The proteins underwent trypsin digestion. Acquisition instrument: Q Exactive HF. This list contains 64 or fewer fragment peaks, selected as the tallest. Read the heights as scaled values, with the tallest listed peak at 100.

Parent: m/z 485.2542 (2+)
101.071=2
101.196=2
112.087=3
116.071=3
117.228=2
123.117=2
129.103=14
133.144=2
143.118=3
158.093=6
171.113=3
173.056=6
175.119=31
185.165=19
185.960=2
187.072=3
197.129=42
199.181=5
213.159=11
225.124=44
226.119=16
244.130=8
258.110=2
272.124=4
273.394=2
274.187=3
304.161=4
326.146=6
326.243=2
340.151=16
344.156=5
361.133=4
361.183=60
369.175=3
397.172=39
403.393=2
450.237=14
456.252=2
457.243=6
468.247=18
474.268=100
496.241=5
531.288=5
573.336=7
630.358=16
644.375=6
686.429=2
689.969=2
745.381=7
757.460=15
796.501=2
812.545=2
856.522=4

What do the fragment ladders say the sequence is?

The precursor is at m/z 485.2542, its charge is 2+, and its neutral mass is 968.494 Da.

y ions in order from the C-terminus, measured from water plus a proton (19.018):
y1 175.119: +156.101 = R
y2 304.161: +129.042 = E
y3 361.183: +57.022 = G
y4 474.268: +113.085 = L/I
y5 573.336: +99.068 = V
y6 630.358: +57.022 = G
y7 745.381: +115.023 = D
Subtract the last y ion from the whole peptide (MH+): 224.12 = a gap (residues unknown)

b ladder as read from the N-terminus, with a proton (1.007) as the base:
b ion 225.124: +224.117 = a gap (residues unknown)
b ion 340.151: +115.027 = D
b ion 397.172: +57.021 = G
b ion 496.241: +99.069 = V

Together the steps give [224.117 Da]DGVLGER, with each open stretch written as its mass. I and L are not distinguished.

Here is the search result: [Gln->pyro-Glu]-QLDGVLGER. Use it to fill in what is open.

224.117 = [Gln->pyro-Glu]-QL (calculated 224.116)
Whole peptide: calculated 968.493 Da, measured 968.494.

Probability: 0.99
Interpreted peaks: 175.119 [y1], 304.161 [y2], 361.183 [y3], 474.268 [y4], 573.336 [y5], 630.358 [y6], 745.381 [y7], 225.124 [b2], 340.151 [b3], 397.172 [b4], 496.241 [b5], 158.093 [y1-NH3], 344.156 [y3-NH3], 456.252 [y4-H2O], 457.243 [y4-NH3], 197.129 [a2], 369.175 [a4], 468.247 [a5], 143.118 [internal-LG-CO], 171.113 [internal-LG], 173.056 [internal-DG], 185.165 [internal-VL-CO], 187.072 [internal-GE], 213.159 [internal-VL], 272.124 [internal-DGV], 101.071 [imm. Q], 112.087 [imm. R-NH3]